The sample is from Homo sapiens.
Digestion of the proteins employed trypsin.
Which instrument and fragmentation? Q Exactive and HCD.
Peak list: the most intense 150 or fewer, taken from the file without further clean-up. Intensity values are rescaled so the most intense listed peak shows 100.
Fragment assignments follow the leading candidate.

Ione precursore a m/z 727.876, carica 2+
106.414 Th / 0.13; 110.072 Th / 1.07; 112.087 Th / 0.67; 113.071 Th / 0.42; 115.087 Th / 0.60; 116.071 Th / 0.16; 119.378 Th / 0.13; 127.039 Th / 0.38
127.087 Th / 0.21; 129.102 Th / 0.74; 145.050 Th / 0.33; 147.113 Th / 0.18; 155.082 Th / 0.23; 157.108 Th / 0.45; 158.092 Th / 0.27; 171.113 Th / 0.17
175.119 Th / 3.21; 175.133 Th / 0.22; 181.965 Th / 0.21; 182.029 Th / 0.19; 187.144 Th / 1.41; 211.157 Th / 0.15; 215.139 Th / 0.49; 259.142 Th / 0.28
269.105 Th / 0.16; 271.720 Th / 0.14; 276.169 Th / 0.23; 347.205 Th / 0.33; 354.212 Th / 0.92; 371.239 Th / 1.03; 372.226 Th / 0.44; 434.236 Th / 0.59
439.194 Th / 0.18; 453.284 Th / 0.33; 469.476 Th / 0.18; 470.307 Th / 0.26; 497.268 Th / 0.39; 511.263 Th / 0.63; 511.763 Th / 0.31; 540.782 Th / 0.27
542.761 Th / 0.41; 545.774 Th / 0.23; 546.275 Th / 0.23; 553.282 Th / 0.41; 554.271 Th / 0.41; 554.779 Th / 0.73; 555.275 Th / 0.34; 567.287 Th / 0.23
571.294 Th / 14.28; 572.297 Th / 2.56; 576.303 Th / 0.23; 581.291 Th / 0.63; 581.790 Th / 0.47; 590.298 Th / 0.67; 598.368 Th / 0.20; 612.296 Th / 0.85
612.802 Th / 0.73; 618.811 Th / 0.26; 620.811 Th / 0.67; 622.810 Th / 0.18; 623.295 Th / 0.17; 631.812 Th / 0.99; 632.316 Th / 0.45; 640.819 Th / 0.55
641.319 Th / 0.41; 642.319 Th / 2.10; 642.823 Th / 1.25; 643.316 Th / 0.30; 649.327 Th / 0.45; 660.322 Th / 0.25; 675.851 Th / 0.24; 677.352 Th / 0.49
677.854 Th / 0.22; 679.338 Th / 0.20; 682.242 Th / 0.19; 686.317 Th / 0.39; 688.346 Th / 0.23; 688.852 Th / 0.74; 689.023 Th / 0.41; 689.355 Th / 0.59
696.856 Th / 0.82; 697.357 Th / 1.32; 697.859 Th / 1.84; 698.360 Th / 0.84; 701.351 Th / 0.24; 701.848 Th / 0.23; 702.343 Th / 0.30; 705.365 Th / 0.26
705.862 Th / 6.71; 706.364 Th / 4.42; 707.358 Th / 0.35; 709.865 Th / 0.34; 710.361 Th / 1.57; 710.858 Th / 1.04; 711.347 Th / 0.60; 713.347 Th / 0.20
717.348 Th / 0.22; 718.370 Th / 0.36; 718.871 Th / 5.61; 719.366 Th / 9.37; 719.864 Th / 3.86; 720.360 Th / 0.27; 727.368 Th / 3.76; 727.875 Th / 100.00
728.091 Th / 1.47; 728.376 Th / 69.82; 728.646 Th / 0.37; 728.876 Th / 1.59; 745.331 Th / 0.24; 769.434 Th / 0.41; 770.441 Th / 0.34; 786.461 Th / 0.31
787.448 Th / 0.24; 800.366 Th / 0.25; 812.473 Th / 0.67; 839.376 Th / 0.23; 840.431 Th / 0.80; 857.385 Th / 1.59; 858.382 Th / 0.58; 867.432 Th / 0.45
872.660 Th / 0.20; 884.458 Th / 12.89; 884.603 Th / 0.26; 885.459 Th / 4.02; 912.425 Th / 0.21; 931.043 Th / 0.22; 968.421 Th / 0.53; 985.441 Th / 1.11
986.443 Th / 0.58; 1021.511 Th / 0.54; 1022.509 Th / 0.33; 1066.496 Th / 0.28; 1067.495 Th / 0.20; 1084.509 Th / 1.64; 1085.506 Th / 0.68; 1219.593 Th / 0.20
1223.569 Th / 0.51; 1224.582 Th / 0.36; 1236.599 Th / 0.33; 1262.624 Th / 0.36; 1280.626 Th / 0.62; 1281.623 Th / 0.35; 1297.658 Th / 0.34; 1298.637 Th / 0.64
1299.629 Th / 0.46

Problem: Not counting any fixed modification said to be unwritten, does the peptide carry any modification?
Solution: No reportable modification.

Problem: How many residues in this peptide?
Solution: The peptide has 13 residues.

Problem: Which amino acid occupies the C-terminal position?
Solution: Residue: arginine (R).

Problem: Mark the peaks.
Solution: 727.875 (precursor^2) | 728.376 (precursor^2 13C) | 571.294 (y5) | 884.458 (b8) | 719.366 (precursor-NH3^2) | 718.871 (precursor-H2O^2) | 885.459 (b8 13C) | 719.864 (precursor-NH3^2 13C) | 175.119 (y1) | 572.297 (y5 13C) | 1084.509 (y10) | 728.876 (precursor^2 13C2) | 857.385 (y8) | 187.144 (a2) | 985.441 (y9) | 110.072 (H immonium) | 371.239 (b3) | 631.812 (b12-H2O^2) | 354.212 (b3-NH3) | 612.296 (y11-NH3^2) | 612.802 (y11-NH3^2 13C) | 554.779 (b10^2) | 1085.506 (y10 13C) | 112.087 (R-NH3 immonium) | 590.298 (b11^2) | 620.811 (y11^2) | 511.263 (b9^2) | 581.291 (b11-H2O^2) | 1280.626 (b12) | 434.236 (y4) | 986.443 (y9 13C) | 858.382 (y8 13C) | 640.819 (b12^2) | 1021.511 (b9) | 968.421 (y9-NH3) | 1223.569 (y11-NH3) | 677.352 (y12^2) | 215.139 (b2) | 581.790 (b11-H2O^2 13C) | 867.432 (b8-NH3) | 157.108 (y1-H2O) | 632.316 (b12-H2O^2 13C) | 769.434 (b7) | 542.761 (y10^2) | 553.282 (y5-H2O) | 554.271 (y5-NH3) | 641.319 (b12^2 13C) | 686.317 (y6) | 1224.582 (y11-NH3 13C) | 1262.624 (b12-H2O) | 1281.623 (b12 13C) | 770.441 (b7 13C) | 347.205 (y3) | 1022.509 (b9 13C) | 453.284 (b4-NH3) | 511.763 (b9^2 13C) | 1066.496 (y10-H2O) | 259.142 (y2-NH3) | 158.092 (y1-NH3) | 720.360 (precursor-NH3^2 13C2) | 470.307 (b4) | 800.366 (y7) | 545.774 (b10-H2O^2) | 839.376 (y8-H2O) | 546.275 (b10-H2O^2 13C) | 276.169 (y2) | 677.854 (y12^2 13C) | 1067.495 (y10-H2O 13C) | 598.368 (b5)

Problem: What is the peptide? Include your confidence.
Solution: TLRVQGNDHSATR (firm)

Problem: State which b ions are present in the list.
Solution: b2, b3, b4, b5, b7, b8, b9, b10, b11 and b12.

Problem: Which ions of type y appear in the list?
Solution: y1, y2, y3, y4, y5, y6, y7, y8, y9, y10, y11 and y12.

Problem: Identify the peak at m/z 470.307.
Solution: That's b4 at m/z 470.307, in other words the first 4 residues (TLRV), charge 1+.

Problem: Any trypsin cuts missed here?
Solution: Number missed: 1, directly after R3.